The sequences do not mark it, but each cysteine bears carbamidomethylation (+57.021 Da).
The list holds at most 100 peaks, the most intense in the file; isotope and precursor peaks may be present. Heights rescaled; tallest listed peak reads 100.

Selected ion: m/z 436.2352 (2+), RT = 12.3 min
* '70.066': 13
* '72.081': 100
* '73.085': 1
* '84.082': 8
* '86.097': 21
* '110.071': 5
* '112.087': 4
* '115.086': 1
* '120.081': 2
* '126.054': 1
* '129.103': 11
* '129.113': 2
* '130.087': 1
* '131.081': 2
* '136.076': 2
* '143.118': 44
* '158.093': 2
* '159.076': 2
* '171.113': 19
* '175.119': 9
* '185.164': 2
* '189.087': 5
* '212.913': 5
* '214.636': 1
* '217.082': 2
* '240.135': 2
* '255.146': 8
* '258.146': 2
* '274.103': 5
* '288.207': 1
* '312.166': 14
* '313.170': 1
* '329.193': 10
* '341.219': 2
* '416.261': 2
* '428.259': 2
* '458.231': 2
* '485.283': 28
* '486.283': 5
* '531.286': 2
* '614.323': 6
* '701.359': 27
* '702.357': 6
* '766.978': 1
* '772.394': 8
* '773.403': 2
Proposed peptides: {"VASQ[Deamidated]GVGPR": 0.99}
Modifications: deamidation on Q4
Elemental formula: C36H62N12O13
Calculated mass: 870.4559 Da
Share of listed intensity explained: 83%
Bond coverage: 7 of 8
Protein: Glucose-6-phosphate isomerase (SAMN04488557_2611, A0A1I7NLN8)
Protein positions: 346-354
Observed mass: 870.456 Da
Residues whose order the peaks leave open: G7-P8
Peaks accounted for: y1+ +R (175.119), y3+ +GP (329.193), y4+ +V (428.259), y4++ (214.636), y5+ +G (485.283), y6+ +Q[Deamidated] (614.323), y7+ +S (701.359), y8+ +A (772.394), b2+ +VA (171.113), b3+ +S (258.146), y1-NH3+ (158.093), y2-NH3+ (255.146), y3-NH3+ (312.166), b3-H2O+ (240.135), a2+ (143.118), int AS-CO (131.081), int AS (159.076), int SQ[Deamidated]-CO (189.087), int SQ[Deamidated] (217.082), int SQ[Deamidated]G (274.103), imm(P) (70.066), imm(V) (72.081), imm(R-NH3) (112.087), imm(R) (129.113), imm(V) isotope (73.085), y3-NH3+ isotope (313.170), y5+ isotope (486.283), y7+ isotope (702.357), y8+ isotope (773.403)

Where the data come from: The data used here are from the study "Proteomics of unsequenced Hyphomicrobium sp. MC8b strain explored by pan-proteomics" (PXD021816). Origin (species): Hyphomicrobium sp. MC8b. Experimental condition: strain: MC8b; material: cells; medium: mineral minimal medium; time: exponential phase; genome: PRJEB40967. Protein digestion was performed with trypsin. Spectra from Q Exactive HF.